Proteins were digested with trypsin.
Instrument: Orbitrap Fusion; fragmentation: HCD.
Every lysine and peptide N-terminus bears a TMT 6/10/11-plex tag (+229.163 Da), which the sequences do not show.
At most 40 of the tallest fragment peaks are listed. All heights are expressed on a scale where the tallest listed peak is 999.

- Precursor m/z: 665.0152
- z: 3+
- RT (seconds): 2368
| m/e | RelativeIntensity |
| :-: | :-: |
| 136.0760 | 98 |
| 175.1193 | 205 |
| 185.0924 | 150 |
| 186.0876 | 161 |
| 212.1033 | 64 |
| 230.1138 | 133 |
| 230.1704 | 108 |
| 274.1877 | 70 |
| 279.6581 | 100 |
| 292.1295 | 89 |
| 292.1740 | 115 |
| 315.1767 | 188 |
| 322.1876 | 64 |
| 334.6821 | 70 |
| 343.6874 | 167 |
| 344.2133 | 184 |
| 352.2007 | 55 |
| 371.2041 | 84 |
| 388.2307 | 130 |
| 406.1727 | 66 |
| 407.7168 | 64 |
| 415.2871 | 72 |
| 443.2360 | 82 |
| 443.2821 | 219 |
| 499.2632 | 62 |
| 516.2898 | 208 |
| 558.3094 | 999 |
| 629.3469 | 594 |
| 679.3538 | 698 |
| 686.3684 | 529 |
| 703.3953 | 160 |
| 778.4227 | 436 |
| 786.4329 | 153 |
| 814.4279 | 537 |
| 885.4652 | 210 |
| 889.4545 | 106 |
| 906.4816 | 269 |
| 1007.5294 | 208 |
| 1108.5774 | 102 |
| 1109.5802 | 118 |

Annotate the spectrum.
175.12 is y1 +R, 274.19 is y2 +V, 388.23 is y3 +N, 516.29 is y4 +Q, 679.35 is y5 +Y, 778.42 is y6 +V, 906.48 is y7 +Q, 1007.53 is y8 +T, 1108.58 is y9 +T, 344.21 is b1 +N, 443.28 is b2 +V, 558.31 is b3 +D, 629.35 is b4 +A, 686.37 is b5 +G, 814.43 is b6 +Q, 885.47 is b7 +A, 371.20 is y3-NH3, 499.26 is y4-NH3, 889.45 is y7-NH3, 415.29 is a2, 786.43 is a6, 186.09 is GQ internal, 212.10 is TQ-H2O internal, 230.11 is TQ internal, 292.13 is YQ internal, 406.17 is YQN internal, 136.08 is Y immonium, 230.17 is cleaved tag, 1109.58 is y9 iso1

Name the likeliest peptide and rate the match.
#1 NVDAGQATTQVYQNVR	99%